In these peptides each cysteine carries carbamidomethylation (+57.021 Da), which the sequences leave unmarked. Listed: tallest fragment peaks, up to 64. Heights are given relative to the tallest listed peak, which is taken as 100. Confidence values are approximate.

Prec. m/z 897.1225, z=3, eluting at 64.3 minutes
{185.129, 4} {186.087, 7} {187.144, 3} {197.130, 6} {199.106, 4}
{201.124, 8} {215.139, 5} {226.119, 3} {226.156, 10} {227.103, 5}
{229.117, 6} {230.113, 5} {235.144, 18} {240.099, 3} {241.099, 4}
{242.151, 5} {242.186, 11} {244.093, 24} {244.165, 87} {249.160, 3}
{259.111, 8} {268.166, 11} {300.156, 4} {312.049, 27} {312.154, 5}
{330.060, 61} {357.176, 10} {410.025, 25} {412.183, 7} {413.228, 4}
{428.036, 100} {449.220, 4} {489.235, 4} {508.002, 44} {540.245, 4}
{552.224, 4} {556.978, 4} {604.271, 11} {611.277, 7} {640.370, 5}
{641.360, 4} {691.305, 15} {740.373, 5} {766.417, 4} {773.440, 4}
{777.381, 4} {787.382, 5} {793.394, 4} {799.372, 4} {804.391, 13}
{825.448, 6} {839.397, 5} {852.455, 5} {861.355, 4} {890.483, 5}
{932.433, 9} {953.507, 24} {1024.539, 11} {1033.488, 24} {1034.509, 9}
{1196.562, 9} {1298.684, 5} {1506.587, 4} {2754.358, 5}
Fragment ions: {"244.165": "y2 +PK", "604.271": "y5 +NMD", "691.305": "y6 +S", "804.391": "y7 +L", "932.433": "y8 +Q", "1033.488": "y9 +T", "1196.562": "y10 +Y", "640.370": "b6", "825.448": "b8 +GQ", "413.228": "b8²⁺", "953.507": "b9 +Q", "1024.539": "b10 +A", "226.156": "y2-H2O", "268.166": "b3-H2O", "300.156": "int. ALD", "357.176": "int. LDQ", "412.183": "int. PEGQ", "540.245": "int. PEGQQ", "611.277": "int. PEGQQA"}
Peptide call: ATLKPEGQQALDQLYTQLSNMDPK
How sure: fairly confident
Close rivals: none close
PTMs: none | Chemical formula: C116H189N31O40S | Calculated monoisotopic mass: 2688.3429 Da | Precursor error: +1.0 ppm | Intensity explained: 36% | Bonds covered: 11 of 23 | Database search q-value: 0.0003

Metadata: Peptides were generated by digestion with trypsin.